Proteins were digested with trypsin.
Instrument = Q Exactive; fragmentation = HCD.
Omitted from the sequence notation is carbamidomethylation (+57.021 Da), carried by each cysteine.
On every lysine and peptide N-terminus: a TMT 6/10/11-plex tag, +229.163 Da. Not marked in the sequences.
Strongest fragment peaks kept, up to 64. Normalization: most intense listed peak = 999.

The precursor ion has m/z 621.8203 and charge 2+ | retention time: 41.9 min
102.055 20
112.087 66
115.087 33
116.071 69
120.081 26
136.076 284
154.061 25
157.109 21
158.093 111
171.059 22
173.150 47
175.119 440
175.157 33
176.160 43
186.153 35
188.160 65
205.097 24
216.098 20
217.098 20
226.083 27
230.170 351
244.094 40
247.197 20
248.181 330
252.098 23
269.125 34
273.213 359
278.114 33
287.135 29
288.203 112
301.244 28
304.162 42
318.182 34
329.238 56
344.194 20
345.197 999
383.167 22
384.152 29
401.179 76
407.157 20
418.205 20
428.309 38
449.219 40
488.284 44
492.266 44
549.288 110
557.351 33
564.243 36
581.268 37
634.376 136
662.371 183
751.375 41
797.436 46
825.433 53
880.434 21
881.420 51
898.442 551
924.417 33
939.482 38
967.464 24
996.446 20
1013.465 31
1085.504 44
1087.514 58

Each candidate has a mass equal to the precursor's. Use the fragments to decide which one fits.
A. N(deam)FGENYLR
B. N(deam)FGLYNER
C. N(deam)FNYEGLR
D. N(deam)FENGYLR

Option B. The b and y ion matches total 7 for A, 12 for B, 6 for C and 6 for D.

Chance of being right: 99%
Fragment ions: 175.119 = y1, 304.162 = y2, 418.205 = y3, 581.268 = y4, 751.375 = y6, 898.442 = y7, 345.197 = b1, 492.266 = b2, 549.288 = b3, 662.371 = b4, 825.433 = b5, 939.482 = b6, 157.109 = y1-H2O, 158.093 = y1-NH3, 287.135 = y2-NH3, 401.179 = y3-NH3, 564.243 = y4-NH3, 880.434 = y7-H2O, 881.420 = y7-NH3, 634.376 = a4, 797.436 = a5, 205.097 = int. FG, 216.098 = int. NE-CO, 226.083 = int. NE-H2O, 244.094 = int. NE, 278.114 = int. YN, 318.182 = int. FGL, 407.157 = int. YNE, 102.055 = E immonium, 112.087 = R-NH3 immonium, 120.081 = F immonium, 136.076 = Y immonium, 230.170 = whole tag